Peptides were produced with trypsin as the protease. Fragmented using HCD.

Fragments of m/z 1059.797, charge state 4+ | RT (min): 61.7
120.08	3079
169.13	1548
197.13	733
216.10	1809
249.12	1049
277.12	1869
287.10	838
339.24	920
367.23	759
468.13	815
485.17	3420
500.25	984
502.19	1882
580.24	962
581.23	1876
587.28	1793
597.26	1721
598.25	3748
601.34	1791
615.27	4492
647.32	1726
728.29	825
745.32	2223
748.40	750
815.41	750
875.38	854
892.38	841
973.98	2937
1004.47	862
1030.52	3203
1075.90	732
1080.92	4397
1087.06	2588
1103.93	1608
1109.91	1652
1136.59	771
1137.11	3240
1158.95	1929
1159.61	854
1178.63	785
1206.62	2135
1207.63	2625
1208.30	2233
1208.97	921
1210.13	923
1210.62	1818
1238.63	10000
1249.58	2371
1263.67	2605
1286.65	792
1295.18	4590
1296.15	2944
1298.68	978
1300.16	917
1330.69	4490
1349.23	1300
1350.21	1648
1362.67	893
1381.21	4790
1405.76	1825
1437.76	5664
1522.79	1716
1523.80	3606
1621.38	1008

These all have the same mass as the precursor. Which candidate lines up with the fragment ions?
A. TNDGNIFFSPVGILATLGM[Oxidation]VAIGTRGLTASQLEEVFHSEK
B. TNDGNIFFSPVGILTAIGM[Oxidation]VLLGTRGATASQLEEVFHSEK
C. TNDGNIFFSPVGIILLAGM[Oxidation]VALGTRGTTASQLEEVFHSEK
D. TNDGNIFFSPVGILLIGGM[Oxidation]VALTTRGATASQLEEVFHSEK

B, sequence TNDGNIFFSPVGILTAIGM[Oxidation]VLLGTRGATASQLEEVFHSEK. b and y ions matched in the spectrum: 19 for A, 22 for B, 14 for C and 14 for D.

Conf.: high
Peak identities:
120.08	F immonium
169.13	int. PV-CO
197.13	int. PV
216.10	b2
287.10	int. NDG
367.23	int. PVGI
485.17	b5-NH3
500.25	y4
502.19	b5
587.28	a6
597.26	b6-H2O
598.25	b6-NH3
615.27	b6
647.32	y5
745.32	b7-NH3
892.38	b8-NH3
973.98	y18^2
1004.47	y8
1030.52	y19^2
1080.92	y31^3
1087.06	y20^2
1109.91	y32^3
1136.59	y21^2
1158.95	y33^3
1206.62	y23-CH4SO^2
1210.13	y22^2
1210.62	y22^2 iso1
1238.63	y23^2
1249.58	b12
1286.65	y24-NH3^2
1295.18	y24^2
1298.68	y25-CH4SO^2
1330.69	y25^2
1362.67	b13
1381.21	y26^2
1437.76	y27^2
1522.79	y29^2